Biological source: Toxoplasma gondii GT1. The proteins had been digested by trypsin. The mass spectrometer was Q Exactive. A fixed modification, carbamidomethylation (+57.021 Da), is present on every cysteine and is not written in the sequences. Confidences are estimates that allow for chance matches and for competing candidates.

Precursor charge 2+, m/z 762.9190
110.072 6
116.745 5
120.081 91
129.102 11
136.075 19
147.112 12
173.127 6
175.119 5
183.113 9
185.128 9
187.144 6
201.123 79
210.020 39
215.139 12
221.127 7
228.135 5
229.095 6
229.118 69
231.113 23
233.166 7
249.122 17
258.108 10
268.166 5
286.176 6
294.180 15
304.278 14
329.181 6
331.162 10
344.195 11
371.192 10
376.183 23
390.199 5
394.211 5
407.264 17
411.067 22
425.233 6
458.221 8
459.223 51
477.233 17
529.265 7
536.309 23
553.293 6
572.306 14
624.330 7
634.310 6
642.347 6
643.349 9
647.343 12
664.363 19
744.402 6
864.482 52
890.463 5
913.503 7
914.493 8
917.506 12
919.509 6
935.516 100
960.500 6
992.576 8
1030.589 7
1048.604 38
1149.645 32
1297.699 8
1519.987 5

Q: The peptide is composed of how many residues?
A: Peptide length = 13 residues.

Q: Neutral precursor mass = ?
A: With 1.00728 as the proton mass, (m/z − 1.00728) × 2 = 1523.823 Da.

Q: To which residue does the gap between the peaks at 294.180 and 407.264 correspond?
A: gap=113.084; residue=leucine or isoleucine (L/I); residue mass=113.084

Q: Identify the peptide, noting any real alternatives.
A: DLFTLATVQELFK (0.99)

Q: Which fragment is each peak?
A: 120.081 [imm(F)]; 129.102 [y1-H2O]; 147.112 [y1]; 185.128 [int LA]; 187.144 [int TL-CO]; 201.123 [a2]; 215.139 [int TL]; 221.127 [int FT-CO]; 228.135 [int VQ]; 229.118 [b2]; 231.113 [int FT-H2O]; 249.122 [int FT]; 258.108 [int QE]; 268.166 [int TLA-H2O]; 286.176 [int TLA]; 294.180 [y2]; 329.181 [int TVQ]; 371.192 [int QEL]; 376.183 [b3]; 390.199 [int ELF]; 407.264 [y3]; 458.221 [int TVQE]; 459.223 [b4-H2O]; 477.233 [b4]; 536.309 [y4]; 572.306 [b5-H2O]; 643.349 [b6-H2O]; 647.343 [y5-NH3]; 664.363 [y5]; 864.482 [y7]; 917.506 [y8-H2O]; 935.516 [y8]; 1030.589 [y9-H2O]; 1048.604 [y9]; 1149.645 [y10]

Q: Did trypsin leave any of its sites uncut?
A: None were missed.